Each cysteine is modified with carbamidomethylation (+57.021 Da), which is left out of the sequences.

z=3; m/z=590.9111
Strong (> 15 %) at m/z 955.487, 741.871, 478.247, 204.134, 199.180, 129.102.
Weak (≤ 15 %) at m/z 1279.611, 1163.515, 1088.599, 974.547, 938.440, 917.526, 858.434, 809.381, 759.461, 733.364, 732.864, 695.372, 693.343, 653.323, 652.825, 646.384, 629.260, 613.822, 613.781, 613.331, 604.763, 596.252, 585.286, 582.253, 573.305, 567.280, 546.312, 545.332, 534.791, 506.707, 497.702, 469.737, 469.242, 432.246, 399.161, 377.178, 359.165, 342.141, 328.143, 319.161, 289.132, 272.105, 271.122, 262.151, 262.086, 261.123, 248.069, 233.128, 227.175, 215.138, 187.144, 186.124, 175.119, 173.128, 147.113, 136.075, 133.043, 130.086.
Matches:
  TCSCVSGYNLHDN(deam)SR [45%]
  none of these [55%]
Precursor neutral mass: 1769.711 Da
Assigned peaks: 133.043 = immonium C(cam), 262.151 = y2, 175.119 = y1, 262.086 = b2, 582.253 = y10++, 136.075 = immonium Y, 1163.515 = y10, 377.178 = y3, 359.165 = y3-H2O, 629.260 = y5

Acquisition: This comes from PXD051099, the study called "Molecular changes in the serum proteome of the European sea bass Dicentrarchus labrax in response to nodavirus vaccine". Organism(s): Dicentrarchus labrax. Sample conditions: material: blood serum. Proteins were cut into peptides with trypsin. The peptides were measured on Orbitrap Exploris 480.